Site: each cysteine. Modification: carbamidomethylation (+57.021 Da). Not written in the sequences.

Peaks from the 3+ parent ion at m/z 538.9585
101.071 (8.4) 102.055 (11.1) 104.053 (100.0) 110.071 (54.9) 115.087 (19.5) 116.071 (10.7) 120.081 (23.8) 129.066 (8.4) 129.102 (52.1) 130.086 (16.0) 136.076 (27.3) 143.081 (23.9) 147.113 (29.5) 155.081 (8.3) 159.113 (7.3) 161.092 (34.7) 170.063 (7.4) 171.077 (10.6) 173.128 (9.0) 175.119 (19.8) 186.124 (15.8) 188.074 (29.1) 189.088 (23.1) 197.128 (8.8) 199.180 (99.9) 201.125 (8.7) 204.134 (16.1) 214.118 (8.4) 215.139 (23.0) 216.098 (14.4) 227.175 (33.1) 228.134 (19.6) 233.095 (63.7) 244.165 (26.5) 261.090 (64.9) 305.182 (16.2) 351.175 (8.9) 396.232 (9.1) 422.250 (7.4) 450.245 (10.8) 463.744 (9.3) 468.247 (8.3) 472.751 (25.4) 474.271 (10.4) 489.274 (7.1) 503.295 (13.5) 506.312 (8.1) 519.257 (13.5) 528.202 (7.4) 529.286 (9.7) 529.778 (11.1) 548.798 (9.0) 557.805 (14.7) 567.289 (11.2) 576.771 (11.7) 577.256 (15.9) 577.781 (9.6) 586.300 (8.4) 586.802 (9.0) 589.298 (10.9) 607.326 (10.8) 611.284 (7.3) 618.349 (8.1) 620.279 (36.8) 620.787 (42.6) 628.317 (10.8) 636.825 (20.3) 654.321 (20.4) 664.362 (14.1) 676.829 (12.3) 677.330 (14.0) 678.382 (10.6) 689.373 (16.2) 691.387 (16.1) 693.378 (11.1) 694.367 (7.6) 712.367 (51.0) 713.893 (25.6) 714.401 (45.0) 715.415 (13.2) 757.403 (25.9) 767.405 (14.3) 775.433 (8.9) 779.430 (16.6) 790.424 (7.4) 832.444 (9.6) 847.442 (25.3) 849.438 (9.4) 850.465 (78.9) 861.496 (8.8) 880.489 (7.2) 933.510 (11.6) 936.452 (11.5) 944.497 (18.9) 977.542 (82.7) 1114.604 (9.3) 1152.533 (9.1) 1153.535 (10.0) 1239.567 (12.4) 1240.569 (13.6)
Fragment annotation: 110.071 is imm. H; 136.076 is imm. Y; 161.092 is a2; 171.077 is b2-18; 175.119 is y1; 189.088 is b2; 351.175 is int(NVH); 450.245 is int(VNVH); 489.274 is y9^2; 548.798 is y10-18^2; 557.805 is y10^2; 567.289 is y5; 654.321 is y6; 664.362 is y12^2; 712.367 is b14-17^2; 713.893 is y13^2; 757.403 is y14^2; 767.405 is y7; 880.489 is y8; 977.542 is y9; 1114.604 is y10
Ranking: {"TSVNVHPLLSGYATR": "99%"}
PTMs: none; Bonds covered: 10 of 14; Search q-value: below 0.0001; Observed mass: 1613.854 Da; Residues the ladder does not order: N4-V5, G11-T14

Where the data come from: Peptides were generated by digestion with trypsin. Setup: Orbitrap Exploris 480, HCD.